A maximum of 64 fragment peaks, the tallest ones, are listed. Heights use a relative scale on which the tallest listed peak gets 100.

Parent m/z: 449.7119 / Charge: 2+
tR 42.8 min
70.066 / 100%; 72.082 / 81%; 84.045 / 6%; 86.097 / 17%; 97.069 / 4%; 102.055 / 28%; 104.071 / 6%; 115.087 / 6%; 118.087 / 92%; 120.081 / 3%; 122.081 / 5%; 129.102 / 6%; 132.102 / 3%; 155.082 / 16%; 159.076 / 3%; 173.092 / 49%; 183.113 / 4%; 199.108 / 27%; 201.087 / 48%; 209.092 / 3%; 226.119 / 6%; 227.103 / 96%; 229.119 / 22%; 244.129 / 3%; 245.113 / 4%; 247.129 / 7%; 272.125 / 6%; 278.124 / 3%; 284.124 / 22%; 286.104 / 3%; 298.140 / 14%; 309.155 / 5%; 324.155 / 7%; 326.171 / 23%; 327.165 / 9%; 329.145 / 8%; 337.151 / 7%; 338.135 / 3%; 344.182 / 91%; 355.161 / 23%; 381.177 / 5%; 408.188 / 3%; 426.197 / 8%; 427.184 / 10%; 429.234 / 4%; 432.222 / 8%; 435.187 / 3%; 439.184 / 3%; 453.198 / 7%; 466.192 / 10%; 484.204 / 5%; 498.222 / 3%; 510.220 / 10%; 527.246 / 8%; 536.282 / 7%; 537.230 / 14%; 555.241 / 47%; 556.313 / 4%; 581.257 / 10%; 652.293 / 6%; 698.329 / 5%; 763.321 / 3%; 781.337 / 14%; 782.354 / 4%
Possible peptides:
- PQEEAPEV - fairly high, 90%
PTMs: none
Formula: C38H59N9O16
Precursor error: +1.4 ppm
Share of listed intensity explained: 80%
Observed mass: 897.409 Da
Explained peaks: {"70.066": "immonium P", "72.082": "immonium V", "84.045": "immonium E-H2O", "102.055": "immonium E", "118.087": "y1+", "173.092": "int EA-CO", "199.108": "int PE-CO", "201.087": "int EA", "209.092": "b2-NH3+", "226.119": "b2+", "227.103": "int PE", "229.119": "y2-H2O+", "247.129": "y2+", "298.140": "int EAP", "326.171": "y3-H2O+", "327.165": "a3+", "337.151": "b3-H2O+", "338.135": "b3-NH3+", "344.182": "y3+", "355.161": "b3+", "427.184": "int EEAP", "466.192": "b4-H2O+", "484.204": "b4+", "527.246": "a5+", "537.230": "b5-H2O+", "555.241": "b5+", "652.293": "b6+", "763.321": "b7-H2O+", "781.337": "b7+"}

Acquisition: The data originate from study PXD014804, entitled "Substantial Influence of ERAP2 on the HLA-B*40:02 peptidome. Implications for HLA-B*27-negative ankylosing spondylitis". The sample analysed here came from Homo sapiens. The sample: strain: HMy2.C1R transfected with HLA-B*40:02; material: B lymphoblastoid cells; extract: HLA class I-bound peptides (W6/32 immunoaffinity, acid elution). These are peptides measured without any protease digest. Recorded with HCD fragmentation (instrument: Q Exactive).